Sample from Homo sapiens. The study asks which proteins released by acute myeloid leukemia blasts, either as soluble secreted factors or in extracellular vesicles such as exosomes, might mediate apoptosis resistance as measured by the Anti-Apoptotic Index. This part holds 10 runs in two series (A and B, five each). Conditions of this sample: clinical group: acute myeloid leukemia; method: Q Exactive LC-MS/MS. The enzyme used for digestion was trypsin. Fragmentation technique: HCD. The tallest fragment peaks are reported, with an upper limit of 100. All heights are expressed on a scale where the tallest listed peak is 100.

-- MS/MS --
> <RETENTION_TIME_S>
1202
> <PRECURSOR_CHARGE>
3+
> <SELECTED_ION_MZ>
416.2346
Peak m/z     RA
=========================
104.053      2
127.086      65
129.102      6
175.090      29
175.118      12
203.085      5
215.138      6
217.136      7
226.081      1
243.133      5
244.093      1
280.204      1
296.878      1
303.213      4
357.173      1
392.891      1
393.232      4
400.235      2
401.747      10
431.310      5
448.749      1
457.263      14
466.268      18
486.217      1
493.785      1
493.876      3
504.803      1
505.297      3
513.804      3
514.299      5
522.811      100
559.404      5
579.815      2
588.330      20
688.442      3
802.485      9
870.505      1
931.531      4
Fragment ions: [(175.118, "y(1) +R"), (303.213, "y(2) +K"), (431.310, "y(3) +K"), (559.404, "y(4) +K"), (280.204, "y(4)^2"), (688.442, "y(5) +E"), (802.485, "y(6) +N"), (401.747, "y(6)^2"), (931.531, "y(7) +E"), (466.268, "y(7)^2"), (522.811, "y(8)^2 +L"), (588.330, "y(9)^2 +M"), (203.085, "b(2) +AM"), (393.232, "y(6)-NH3^2"), (457.263, "y(7)-H2O^2"), (513.804, "y(8)-H2O^2"), (514.299, "y(8)-NH3^2"), (579.815, "y(9)-NH3^2"), (175.090, "a(2)"), (215.138, "internal LE-CO"), (226.081, "internal EN-H2O"), (243.133, "internal LE"), (244.093, "internal EN"), (357.173, "internal LEN"), (486.217, "internal LENE"), (104.053, "imm M")]
Best match: AMLENEKKKR [99%]
PTMs: none | Elemental formula: C52H95N17O16S | Error: -3.5 ppm | Matched intensity: 75% | Backbone bonds with an ion: 9 of 9 | Protein match: Moesin (MSN, P26038) | Location: 321-330 | Organism: Homo sapiens | Observed mass: 1245.682 Da | Order not shown by the fragments: none